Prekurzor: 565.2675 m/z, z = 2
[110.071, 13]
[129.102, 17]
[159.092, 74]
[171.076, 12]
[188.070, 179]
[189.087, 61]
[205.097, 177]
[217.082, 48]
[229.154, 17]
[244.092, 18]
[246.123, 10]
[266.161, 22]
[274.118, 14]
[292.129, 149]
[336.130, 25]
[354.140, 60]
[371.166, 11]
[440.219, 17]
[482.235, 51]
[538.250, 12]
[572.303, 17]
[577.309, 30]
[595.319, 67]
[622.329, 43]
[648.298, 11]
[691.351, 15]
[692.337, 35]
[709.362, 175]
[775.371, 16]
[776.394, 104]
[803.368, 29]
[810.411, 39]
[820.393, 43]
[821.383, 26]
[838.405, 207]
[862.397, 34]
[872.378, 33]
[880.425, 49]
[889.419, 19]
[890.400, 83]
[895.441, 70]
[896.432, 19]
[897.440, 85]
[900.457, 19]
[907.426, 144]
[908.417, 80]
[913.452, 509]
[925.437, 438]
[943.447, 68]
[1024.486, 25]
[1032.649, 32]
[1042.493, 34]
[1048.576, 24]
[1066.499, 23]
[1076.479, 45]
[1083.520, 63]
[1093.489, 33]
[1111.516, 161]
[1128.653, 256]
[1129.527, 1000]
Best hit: SEHKLNESW
Confidence: 99%
Precursor mass error: +0.4 ppm; Explained intensity: 75%; Bonds covered: 8 of 8; Protein's organism: Homo sapiens
What each peak is:
imm H 110.071
imm W 159.092
a(2) 189.087
y(1) 205.097
b(2) 217.082
internal NE 244.092
internal HK 266.161
y(2)-H2O 274.118
y(2) 292.129
b(3)-H2O 336.130
b(3) 354.140
b(4) 482.235
b(5)-H2O 577.309
b(5) 595.319
y(5) 648.298
b(6)-H2O 691.351
b(6)-NH3 692.337
b(6) 709.362
y(6) 776.394
a(7) 810.411
b(7)-H2O 820.393
b(7)-NH3 821.383
b(7) 838.405
y(7)-H2O 895.441
y(7)-NH3 896.432
a(8) 897.440
b(8)-H2O 907.426
b(8)-NH3 908.417
y(7) 913.452
b(8) 925.437
y(8)-H2O 1024.486
y(8) 1042.493
p 1129.527

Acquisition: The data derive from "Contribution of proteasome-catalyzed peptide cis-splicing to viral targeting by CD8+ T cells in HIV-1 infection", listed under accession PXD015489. Species of origin: Homo sapiens. No protease digestion was performed before the peptides were measured. Instrument: Orbitrap Fusion Lumos.